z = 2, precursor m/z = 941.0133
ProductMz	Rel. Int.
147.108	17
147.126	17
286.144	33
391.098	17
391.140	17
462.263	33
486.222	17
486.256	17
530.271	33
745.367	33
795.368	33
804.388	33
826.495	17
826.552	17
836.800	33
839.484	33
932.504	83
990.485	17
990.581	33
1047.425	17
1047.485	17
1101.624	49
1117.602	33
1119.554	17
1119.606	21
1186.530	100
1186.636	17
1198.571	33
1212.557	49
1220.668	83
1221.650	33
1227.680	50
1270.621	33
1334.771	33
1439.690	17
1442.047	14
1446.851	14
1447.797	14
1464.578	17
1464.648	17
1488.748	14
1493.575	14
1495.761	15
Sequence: FGTEIITETISKVDLSK
Estimated probability: 90%
Elemental formula: C84H141N19O29 | Precursor error: -1.2 ppm | Neutral mass: 1880.012 Da
Peaks accounted for: 462.26 (y4) | 530.27 (b5-18) | 932.50 (prec-17^2) | 990.58 (y9) | 1101.62 (y10-18) | 1119.61 (y10) | 1220.67 (y11) | 1446.85 (y13)

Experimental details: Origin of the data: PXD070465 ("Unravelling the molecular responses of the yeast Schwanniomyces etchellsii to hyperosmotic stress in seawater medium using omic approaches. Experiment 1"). Digestion protease: trypsin. Spectra from TripleTOF 6600+.